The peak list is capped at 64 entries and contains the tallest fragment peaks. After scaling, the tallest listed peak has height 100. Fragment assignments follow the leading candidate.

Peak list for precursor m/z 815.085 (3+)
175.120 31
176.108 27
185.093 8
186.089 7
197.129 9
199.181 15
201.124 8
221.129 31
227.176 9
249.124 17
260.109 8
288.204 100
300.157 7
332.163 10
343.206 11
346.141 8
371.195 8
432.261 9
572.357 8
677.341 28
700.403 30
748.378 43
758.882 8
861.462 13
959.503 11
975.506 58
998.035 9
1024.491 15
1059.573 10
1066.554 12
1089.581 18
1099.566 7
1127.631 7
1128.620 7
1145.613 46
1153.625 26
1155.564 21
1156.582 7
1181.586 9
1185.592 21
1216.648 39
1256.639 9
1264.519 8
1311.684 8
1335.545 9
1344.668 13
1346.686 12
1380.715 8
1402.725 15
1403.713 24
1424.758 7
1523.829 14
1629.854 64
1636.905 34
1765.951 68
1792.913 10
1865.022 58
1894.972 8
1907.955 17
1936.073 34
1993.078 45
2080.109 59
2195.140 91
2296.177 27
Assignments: 288.20 y2 | 2195.14 y21 | 1765.95 y16 | 2080.11 y20 | 1865.02 y17 | 1993.08 y19 | 1936.07 y18 | 1636.91 y15 | 175.12 y1 | 221.13 a2 | 700.40 y6 | 2296.18 y22 | 1155.56 y11 | 249.12 b2 | 1523.83 y14 | 197.13 VP internal | 346.14 b3-H2O | 1424.76 y13 | 300.16 AVE internal
Peptide candidates:
- FTDSGAVELVIRPAGDDVPTDIR 99%
PTMs: none
Theoretical neutral mass: 2442.2391 Da
Intensity explained: 49%
Backbone bonds with an ion: 14 of 22
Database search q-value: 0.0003
Protein match: histidine kinase (rcsC, A0ABY3YXY5)
Residues: 1491-1513
Order not shown by the fragments: I11-R12, P13-D17, V18-D21

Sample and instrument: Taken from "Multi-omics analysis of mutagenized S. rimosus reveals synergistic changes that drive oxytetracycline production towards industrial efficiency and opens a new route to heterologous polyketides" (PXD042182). This one is from Streptomyces rimosus subsp. rimosus. The sample: material: cells. Digestion: trypsin. Instrument of acquisition: Q Exactive HF. Note that fragments of known charge are reported as if singly charged.